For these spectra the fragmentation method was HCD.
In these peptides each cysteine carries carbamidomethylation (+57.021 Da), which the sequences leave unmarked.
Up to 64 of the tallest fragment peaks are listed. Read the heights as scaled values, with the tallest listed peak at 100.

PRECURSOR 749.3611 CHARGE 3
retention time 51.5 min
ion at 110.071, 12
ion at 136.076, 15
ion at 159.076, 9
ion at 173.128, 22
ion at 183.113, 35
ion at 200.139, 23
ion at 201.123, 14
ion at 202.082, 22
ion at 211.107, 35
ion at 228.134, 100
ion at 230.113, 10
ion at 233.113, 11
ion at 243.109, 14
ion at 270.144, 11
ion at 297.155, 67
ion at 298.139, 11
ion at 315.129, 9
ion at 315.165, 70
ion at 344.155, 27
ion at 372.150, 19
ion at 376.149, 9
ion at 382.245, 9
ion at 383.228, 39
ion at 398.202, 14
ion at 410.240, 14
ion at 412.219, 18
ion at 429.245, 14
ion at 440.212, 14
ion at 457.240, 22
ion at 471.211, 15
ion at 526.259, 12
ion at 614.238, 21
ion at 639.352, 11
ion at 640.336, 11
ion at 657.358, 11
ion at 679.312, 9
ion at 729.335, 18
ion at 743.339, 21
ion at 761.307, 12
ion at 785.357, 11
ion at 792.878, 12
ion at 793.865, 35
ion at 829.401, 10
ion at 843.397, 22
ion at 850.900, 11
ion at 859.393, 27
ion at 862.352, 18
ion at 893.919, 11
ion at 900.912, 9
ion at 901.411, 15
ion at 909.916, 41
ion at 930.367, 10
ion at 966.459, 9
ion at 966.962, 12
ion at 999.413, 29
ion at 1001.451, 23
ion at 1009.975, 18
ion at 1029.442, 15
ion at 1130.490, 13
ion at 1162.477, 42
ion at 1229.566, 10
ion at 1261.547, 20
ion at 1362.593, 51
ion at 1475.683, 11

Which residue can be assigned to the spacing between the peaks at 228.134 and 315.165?
The residue mass of serine (S) is 87.032, which matches the gap of 87.031.

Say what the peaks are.
b2 228.134, b3 315.165, b3-H2O 297.155, y11 1362.593, y9 1162.477, y16²⁺ 909.916, b2-NH3 211.107, internal SL-H2O 183.113, y8 999.413, y15²⁺ 859.393, internal TGAN 344.155, a2 200.139, internal SL-CO 173.128, internal NS 202.082, y5 614.238, y10 1261.547, y6-H2O²⁺ 372.150, y7 862.352, y18²⁺ 1009.975, y12-H2O²⁺ 729.335, imm. Y 136.076, y16-NH3²⁺ 901.411, internal GAN 243.109, internal SL 201.123, b4-H2O 410.240, imm. H 110.071, y6 761.307, y17²⁺ 13C 966.962, b7 657.358, b3-NH3 298.139, y2 233.113, y12 1475.683, internal TGA 230.113, internal TG 159.076, y17²⁺ 966.459, y16-H2O²⁺ 900.912

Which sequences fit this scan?
INSLTGANITVYHTFHDEVD
Certainty: firm, 99%

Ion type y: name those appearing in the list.
y2, y5, y6, y7, y8, y9, y10, y11, y12, y15, y16, y17 and y18.

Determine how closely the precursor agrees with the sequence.
Since the calculated m/z is 749.3623, the error works out to -1.6 ppm.

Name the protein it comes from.
DNA-dependent metalloprotease SPRTN (SPRTN, Q9H040), residues 141 to 160.

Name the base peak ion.
m/z 228.134 = b2; the first 2 residues (IN), charge 1+.